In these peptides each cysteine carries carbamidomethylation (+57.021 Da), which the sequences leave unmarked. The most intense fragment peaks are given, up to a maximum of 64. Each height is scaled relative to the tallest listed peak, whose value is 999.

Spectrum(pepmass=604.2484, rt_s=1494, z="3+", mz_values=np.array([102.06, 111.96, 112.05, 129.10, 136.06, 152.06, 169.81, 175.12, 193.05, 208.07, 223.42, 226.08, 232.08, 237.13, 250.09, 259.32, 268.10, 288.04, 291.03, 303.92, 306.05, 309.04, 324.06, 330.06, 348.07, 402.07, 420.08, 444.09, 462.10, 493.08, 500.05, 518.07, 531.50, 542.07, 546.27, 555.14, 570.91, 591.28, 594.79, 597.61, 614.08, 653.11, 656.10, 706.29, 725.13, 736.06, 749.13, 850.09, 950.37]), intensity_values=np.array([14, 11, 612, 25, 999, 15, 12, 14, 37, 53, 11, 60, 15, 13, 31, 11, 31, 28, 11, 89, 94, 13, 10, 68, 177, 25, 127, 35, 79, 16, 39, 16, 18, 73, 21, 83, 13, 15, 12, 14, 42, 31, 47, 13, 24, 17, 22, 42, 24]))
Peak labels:
y1 +R 175.12
y4 +QQD 546.27
y5 +C 706.29
y7 +DE 950.37
a1 102.06
Match: EKTCQDVDECQQDR (90%)
PTMs: only the fixed ones
Share of listed intensity explained: 3%
Backbone bonds with an ion: 4 of 13
Protein match: Growth arrest-specific protein 6 (Gas6, Q61592)
Taxon: Mus musculus

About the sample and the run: Source species: Mus musculus. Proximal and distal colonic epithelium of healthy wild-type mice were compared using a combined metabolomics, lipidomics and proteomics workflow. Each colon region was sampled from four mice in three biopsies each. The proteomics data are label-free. The protease here was trypsin. These are HCD spectra acquired on Q Exactive HF-X.